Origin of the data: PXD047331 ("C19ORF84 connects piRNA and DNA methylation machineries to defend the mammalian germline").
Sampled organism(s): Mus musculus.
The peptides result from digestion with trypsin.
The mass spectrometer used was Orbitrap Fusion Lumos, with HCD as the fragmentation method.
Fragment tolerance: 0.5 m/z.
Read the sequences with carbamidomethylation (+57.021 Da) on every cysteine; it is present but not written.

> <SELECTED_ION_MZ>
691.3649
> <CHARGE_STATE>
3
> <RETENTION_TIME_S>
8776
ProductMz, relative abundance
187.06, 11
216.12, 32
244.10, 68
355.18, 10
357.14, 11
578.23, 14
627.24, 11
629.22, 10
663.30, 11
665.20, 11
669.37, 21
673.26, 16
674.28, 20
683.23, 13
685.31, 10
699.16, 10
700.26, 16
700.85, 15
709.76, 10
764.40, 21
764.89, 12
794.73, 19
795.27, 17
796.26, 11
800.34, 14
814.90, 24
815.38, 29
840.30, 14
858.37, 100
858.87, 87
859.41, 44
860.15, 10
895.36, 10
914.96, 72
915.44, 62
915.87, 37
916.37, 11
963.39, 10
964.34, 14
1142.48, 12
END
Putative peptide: GWLSTQAAELERELEALR
Certainty: high
PTMs: none | Bond coverage: 7 of 17 | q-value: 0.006 | Protein's organism: Mus musculus | Observed mass: 2071.073 Da | Order taken from the database: G1-W2, E9-R18
Fragment matches: y10++ = 629.22, y11++ = 665.20, y12++ = 700.26, y13++ = 764.40, y14++ = 814.90, y15++ = 858.37, y16++ = 914.96, b2 = 244.10, b3 = 357.14, b6 = 673.26, b8 = 815.38, a2 = 216.12, precursor-H2O+++ = 685.31